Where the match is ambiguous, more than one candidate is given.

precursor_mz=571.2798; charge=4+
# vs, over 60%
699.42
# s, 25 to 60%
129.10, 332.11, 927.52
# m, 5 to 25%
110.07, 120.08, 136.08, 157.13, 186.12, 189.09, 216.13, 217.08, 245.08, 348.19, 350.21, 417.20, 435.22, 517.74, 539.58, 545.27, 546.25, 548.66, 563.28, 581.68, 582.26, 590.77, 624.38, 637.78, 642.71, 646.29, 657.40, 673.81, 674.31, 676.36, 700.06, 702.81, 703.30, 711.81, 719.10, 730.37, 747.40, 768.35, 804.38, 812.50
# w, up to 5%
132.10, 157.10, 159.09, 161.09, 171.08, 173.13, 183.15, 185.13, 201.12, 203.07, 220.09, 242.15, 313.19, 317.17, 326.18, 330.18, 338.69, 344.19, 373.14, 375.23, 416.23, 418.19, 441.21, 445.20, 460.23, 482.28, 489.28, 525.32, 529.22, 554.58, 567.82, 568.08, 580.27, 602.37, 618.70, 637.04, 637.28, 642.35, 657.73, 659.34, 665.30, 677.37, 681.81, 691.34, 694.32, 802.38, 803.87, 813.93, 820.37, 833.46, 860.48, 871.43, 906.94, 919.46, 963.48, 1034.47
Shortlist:
1) GRMSMKEVDEQMLAIQSKNS (99%)
Modifications: none
Formula: C92H160N28O33S3
Theoretical neutral mass: 2281.0865 Da
Error: +1.6 ppm
Share of listed intensity explained: 30%
Backbone bonds with an ion: 13 of 19
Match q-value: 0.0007
From protein: Tubulin beta-3 chain (TUBB3, Q13509)
Residues: 319-338
Taxon: Homo sapiens
Observed mass: 2281.090 Da
Residues the ladder does not order: G1-K6, N19-S20
Fragment assignments:
203.07  y2-NH3
220.09  y2
313.19  AIQ internal
326.18  QSK-H2O internal
330.18  y3-H2O
338.69  y6^2
344.19  QSK internal
348.19  y3
373.14  DEQ internal
418.19  y4-NH3
435.22  y4
460.23  b8^2
517.74  b9^2
545.27  y5-H2O
546.25  y5-NH3
563.28  y5
582.26  b10^2
637.28  b11-H2O^2
637.78  b11-NH3^2
646.29  b11^2
659.34  y6-NH3
673.81  y12-NH3^2
674.31  b6-NH3
676.36  y6
691.34  b6
702.81  b12-H2O^2
703.30  b12-NH3^2
711.81  b12^2
730.37  y7-NH3
747.40  y7
768.35  b13^2
802.38  b7-H2O
803.87  b14^2
820.37  b7
860.48  y8
919.46  b8
1034.47  b9

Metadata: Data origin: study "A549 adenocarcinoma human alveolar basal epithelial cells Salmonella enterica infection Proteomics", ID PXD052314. The study covers Escherichia coli and Homo sapiens. Conditions of this sample: strain: A549; material: cells. Protease treatment was omitted before the peptides were measured. Spectra were recorded on Orbitrap Exploris 480 using HCD fragmentation.